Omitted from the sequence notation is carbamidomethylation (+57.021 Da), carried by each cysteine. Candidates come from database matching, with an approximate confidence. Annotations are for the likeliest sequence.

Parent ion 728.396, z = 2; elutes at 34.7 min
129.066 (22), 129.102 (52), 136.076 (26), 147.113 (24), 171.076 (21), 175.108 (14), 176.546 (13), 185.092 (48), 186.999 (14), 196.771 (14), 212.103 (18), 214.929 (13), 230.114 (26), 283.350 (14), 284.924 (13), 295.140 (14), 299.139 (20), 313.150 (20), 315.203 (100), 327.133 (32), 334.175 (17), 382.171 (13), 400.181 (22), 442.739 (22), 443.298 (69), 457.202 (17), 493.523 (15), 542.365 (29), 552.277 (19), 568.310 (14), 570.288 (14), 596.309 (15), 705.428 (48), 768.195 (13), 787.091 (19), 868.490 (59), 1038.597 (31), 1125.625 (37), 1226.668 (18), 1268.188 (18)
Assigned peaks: 147.113 (y_1+ +K), 315.203 (y_3+ +PA), 443.298 (y_4+ +K), 542.365 (y_5+ +V), 705.428 (y_6+ +Y), 868.490 (y_7+ +Y), 1038.597 (y_9+ +GL), 1125.625 (y_10+ +S), 1226.668 (y_11+ +T), 129.066 (b_2+ +GA), 230.114 (b_3+ +T), 129.102 (y_1-H2O+), 212.103 (b_3-H2O+), 313.150 (b_4-H2O+), 400.181 (b_5-H2O+), 457.202 (b_6-H2O+), 570.288 (b_7-H2O+), 299.139 (int(YY-CO)), 327.133 (int(YY)), 334.175 (int(GLY)), 136.076 (immonium Y)
Peptide candidates:
1. GATTSGLYYVKPAK (very high)
Elemental formula: C67H106N16O20 | Monoisotopic mass: 1454.7769 Da | Intensity explained: 68% | Bonds covered: 10 of 13 | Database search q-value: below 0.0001 | Measured neutral mass: 1454.777 Da | Residues the ladder does not order: G1-A2, G6-L7, P12-A13

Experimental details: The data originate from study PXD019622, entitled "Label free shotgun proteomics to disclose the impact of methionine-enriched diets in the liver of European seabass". The biological source of the sample is Dicentrarchus labrax. Conditions of this sample: material: liver; time: 85 days of feeding. The proteins were cleaved with trypsin. The instrument used was Q Exactive.